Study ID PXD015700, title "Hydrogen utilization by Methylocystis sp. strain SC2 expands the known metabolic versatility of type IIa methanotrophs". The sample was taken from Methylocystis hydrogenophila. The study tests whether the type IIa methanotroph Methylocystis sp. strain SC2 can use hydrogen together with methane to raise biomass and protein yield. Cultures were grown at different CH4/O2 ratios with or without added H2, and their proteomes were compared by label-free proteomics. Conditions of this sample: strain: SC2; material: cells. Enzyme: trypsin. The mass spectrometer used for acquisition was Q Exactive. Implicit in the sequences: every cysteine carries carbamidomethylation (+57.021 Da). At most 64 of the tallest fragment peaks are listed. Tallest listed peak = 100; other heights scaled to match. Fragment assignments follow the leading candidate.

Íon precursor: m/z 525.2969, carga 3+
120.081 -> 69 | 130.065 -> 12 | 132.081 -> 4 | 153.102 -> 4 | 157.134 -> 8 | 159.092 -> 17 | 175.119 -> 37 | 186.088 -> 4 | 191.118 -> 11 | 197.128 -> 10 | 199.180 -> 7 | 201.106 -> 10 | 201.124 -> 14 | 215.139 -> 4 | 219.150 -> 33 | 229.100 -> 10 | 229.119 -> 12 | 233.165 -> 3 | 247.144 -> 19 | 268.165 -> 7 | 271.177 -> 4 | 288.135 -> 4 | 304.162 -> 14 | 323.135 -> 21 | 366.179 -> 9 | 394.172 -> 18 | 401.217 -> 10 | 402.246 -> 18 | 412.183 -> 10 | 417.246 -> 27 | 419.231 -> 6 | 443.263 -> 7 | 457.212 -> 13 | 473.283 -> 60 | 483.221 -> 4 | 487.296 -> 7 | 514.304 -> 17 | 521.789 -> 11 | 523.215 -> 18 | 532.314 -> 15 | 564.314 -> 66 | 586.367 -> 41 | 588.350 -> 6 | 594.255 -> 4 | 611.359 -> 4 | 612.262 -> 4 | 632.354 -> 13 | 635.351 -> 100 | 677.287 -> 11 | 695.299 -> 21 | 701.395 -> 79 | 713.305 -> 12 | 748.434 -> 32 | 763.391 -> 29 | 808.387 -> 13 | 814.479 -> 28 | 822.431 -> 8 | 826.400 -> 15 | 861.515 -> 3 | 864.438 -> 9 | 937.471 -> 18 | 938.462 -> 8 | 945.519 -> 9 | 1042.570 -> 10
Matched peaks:
- 701.395: y6
- 120.081: Imm-F
- 473.283: y4
- 586.367: y5
- 175.119: y1
- 219.150: a2
- 814.479: y7
- 247.144: b2
- 402.246: y3
- 514.304: b5-H2O
- 532.314: b5
- 201.124: int ID-CO
- 457.212: int PMID
- 229.119: int ID
- 521.789: y9++
- 1042.570: y9
- 229.100: int PM
- 201.106: int PM-CO
- 197.128: int LT-H2O
- 945.519: y8
- 443.263: b4-H2O
- 271.177: y2-NH3
- 215.139: int LT
- 611.359: b6-H2O
- 186.088: int AN
Rank 1: FVLTAPMIDLANLR, 99%
Elemental formula: C72H120N18O19S | Calculated monoisotopic mass: 1572.8698 Da | Precursor mass error: -0.6 ppm | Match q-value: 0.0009